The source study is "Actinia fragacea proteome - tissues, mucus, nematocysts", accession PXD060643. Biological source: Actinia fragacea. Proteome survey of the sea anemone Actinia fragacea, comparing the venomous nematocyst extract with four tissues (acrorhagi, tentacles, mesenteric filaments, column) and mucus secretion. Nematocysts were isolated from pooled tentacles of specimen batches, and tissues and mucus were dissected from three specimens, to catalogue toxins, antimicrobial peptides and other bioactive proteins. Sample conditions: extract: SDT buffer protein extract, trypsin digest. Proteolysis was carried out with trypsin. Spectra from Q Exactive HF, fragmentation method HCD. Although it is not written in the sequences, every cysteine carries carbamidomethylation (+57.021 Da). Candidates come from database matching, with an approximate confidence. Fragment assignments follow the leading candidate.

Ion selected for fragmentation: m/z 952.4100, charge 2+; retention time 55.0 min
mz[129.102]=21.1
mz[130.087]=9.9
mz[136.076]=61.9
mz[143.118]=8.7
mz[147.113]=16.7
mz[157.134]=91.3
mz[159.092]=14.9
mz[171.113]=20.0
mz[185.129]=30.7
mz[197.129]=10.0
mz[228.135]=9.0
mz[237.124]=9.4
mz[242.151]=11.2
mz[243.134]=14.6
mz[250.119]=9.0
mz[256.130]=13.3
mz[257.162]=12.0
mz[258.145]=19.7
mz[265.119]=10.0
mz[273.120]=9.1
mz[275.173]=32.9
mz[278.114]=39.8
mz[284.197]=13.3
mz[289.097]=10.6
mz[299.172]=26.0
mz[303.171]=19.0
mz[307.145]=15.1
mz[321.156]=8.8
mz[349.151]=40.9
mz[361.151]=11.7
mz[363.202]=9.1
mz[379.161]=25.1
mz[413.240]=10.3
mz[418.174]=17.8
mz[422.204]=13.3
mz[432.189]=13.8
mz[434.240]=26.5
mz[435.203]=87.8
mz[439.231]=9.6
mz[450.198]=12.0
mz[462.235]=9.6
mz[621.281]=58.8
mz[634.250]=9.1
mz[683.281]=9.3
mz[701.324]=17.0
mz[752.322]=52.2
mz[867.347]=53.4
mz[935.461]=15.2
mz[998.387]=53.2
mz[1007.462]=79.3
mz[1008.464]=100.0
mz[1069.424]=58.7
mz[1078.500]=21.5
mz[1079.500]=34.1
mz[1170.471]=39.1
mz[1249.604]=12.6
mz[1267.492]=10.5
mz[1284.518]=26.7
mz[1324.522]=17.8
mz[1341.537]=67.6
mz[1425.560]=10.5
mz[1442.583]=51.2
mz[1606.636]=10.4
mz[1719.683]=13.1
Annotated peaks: y_1-H2O (129.102), y_1-NH3 (130.087), Y immonium (136.076), y_1 (147.113), a_2 (157.134), W immonium (159.092), b_2 (185.129), int(IGG) (228.135), int(YT-CO) (237.124), b_3 (242.151), y_2-H2O (257.162), y_2-NH3 (258.145), int(YT) (265.119), int(TGN) (273.120), y_2 (275.173), int(GGY) (278.114), int(CQ) (289.097), b_4 (299.172), int(GGYT) (379.161), y_3-NH3 (418.174), a_5 (434.240), y_3 (435.203), b_5 (462.235), y_4 (621.281), y_10-NH3(2+) (634.250), y_5 (752.322), y_6 (867.347), y_7 (998.387), y_8 (1069.424), y_9 (1170.471), y_10-NH3 (1267.492), y_10 (1284.518), y_11-NH3 (1324.522), y_11 (1341.537), y_12-NH3 (1425.560), y_12 (1442.583), y_15 (1719.683)
Likeliest peptide: AIGGYTGNTAMDMWCQK - confident, 99%
Chemical formula: C80H122N22O26S3; Backbone bonds with an ion: 15 of 16; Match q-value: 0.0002; Measured neutral mass: 1902.805 Da; Residues whose order the peaks leave open: A1-I2
Apparently also in the isolation window: AVIEQNGLAPGGLNFDCK (2+), giving b_2 (171.113), b_3 (284.197), y_2 (307.145), b_4 (413.240), y_5 (683.281), y_9 (1007.462), y_10 (1078.500)